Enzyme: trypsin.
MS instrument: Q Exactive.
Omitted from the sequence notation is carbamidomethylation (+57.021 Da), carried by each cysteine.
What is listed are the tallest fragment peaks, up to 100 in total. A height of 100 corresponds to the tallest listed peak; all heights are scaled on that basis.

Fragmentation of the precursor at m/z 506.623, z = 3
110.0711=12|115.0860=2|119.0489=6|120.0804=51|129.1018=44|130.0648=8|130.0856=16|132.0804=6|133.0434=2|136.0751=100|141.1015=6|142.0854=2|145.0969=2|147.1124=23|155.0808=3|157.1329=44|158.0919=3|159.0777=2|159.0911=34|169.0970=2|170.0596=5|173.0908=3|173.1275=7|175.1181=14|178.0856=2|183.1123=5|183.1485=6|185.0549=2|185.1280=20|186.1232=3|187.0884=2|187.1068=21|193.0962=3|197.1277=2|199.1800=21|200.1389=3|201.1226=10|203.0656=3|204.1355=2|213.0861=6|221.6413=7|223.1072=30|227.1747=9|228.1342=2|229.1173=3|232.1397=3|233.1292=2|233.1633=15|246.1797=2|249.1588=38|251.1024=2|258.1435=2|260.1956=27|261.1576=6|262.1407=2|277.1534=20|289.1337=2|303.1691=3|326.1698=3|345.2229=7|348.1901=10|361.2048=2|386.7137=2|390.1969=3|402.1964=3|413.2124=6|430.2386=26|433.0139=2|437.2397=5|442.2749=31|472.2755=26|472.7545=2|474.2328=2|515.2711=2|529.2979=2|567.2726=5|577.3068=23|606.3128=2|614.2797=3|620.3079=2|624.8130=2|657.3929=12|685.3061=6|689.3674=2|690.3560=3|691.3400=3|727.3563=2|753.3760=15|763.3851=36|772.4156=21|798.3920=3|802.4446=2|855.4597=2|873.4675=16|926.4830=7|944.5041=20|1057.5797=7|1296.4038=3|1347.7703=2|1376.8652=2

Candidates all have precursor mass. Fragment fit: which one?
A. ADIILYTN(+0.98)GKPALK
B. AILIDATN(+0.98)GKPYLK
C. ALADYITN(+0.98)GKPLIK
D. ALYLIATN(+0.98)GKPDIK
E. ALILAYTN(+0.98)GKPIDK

D.

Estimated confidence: confident, 99%
Peak annotations: 147.1124 = y1 +K; 260.1956 = y2 +I; 472.2755 = y4 +PD; 657.3929 = y6 +GK; 772.4156 = y7 +N(+0.98); 386.7137 = y7 2+; 873.4675 = y8 +T; 437.2397 = y8 2+; 944.5041 = y9 +A; 472.7545 = y9 2+; 1057.5797 = y10 +I; 529.2979 = y10 2+; 185.1280 = b2 +AL; 348.1901 = b3 +Y; 129.1018 = y1-H2O; 130.0856 = y1-NH3; 855.4597 = y8-H2O; 926.4830 = y9-H2O; 157.1329 = a2; 326.1698 = int. PDI; 402.1964 = int. TN(+0.98)GK; 136.0751 = immonium Y